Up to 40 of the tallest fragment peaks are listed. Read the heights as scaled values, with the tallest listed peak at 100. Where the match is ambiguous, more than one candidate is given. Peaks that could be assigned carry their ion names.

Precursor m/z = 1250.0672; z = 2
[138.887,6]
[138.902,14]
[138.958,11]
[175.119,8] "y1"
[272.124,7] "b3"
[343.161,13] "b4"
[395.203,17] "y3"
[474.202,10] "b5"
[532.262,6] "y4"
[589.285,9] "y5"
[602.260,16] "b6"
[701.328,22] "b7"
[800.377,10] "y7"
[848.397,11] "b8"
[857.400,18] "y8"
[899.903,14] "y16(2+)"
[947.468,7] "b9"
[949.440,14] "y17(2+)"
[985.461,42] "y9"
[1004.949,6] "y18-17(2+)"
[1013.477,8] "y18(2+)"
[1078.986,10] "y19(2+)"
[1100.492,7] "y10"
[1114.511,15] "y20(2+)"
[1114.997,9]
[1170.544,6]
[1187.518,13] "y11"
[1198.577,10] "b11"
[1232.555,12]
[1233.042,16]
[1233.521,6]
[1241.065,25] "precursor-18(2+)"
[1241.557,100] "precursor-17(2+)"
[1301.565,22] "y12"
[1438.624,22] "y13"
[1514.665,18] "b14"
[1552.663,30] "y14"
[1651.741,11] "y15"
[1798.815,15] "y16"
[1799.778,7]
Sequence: AAEAMQVFVNHNSDQGPNGHGYR
Confidence: confident, 99%
Monoisotopic mass: 2498.1146 Da
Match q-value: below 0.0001
Protein: Hyalurononglucosaminidase (Amuc_0052, B2ULA9)
Observed mass: 2498.120 Da
Residues the ladder does not order: A1-E3, P17-N18, G21-Y22

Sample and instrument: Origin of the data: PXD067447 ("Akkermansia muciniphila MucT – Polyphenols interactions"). The material is from Akkermansia muciniphila ATCC BAA-835. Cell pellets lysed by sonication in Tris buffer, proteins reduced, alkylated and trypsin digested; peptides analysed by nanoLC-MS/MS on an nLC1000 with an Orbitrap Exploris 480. Conditions of this sample: strain: MucT (ATCC BAA-835); material: cells; medium: basal medium; treatment: vehicle control; time: 12 h. Cleavage enzyme: trypsin. Instrument and fragmentation method: Orbitrap Exploris 480, HCD.